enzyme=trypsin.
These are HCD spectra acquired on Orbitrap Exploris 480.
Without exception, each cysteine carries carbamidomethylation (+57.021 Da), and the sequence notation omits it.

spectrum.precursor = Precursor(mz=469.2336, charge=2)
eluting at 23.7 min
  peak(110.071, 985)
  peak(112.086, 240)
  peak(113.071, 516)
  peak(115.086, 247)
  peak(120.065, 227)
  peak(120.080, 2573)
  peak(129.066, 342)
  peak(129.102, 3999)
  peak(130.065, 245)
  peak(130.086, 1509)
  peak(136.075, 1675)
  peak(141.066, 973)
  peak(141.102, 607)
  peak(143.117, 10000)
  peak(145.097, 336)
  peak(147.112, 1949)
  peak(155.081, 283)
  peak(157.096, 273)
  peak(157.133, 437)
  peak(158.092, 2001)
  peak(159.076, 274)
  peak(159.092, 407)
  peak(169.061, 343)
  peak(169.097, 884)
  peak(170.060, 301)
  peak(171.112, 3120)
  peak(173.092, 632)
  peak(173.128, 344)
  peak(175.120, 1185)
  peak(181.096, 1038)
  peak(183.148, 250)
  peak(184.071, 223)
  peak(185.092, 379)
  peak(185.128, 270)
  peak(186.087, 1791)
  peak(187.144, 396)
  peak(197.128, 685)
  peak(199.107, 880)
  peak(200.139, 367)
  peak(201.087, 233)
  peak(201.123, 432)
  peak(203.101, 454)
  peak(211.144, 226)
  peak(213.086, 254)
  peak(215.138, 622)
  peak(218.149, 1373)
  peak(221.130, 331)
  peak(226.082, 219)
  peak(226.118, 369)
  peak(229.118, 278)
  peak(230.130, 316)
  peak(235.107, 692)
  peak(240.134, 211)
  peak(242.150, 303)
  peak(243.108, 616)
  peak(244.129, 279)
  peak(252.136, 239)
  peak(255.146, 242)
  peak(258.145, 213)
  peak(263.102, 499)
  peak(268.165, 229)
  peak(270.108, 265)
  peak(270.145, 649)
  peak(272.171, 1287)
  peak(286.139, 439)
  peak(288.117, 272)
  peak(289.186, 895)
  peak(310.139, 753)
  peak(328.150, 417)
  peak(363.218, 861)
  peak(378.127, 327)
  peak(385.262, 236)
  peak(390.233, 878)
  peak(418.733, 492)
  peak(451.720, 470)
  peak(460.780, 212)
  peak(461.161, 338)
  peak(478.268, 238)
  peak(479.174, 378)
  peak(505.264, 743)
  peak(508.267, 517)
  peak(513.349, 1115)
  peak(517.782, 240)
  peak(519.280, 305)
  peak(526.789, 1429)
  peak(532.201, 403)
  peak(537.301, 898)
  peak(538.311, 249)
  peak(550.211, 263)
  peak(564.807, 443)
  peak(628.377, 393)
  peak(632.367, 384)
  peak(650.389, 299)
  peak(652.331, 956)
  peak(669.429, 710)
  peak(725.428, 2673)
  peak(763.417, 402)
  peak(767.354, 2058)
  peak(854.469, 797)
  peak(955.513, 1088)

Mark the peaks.
143.117 -> a2, 129.102 -> y1-H2O, 171.112 -> b2, 120.080 -> imm(F), 767.354 -> y7, 147.112 -> y1, 130.086 -> y1-NH3, 218.149 -> y2, 652.331 -> y6, 289.186 -> y3, 390.233 -> y4, 505.264 -> y5, 286.139 -> b3, 201.123 -> y2-NH3, 479.174 -> int(DFDT), 200.139 -> y2-H2O, 378.127 -> int(DFD), 244.129 -> y5-H2O²⁺, 288.117 -> int(DTA), 270.108 -> int(DTA-H2O), 258.145 -> a3

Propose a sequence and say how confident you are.
GLDFDTAAK
Confidence: firm, 99%

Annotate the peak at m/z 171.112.
The peak at m/z 171.112 is the ion b2, which here means the first 2 residues (GL), charge 1+.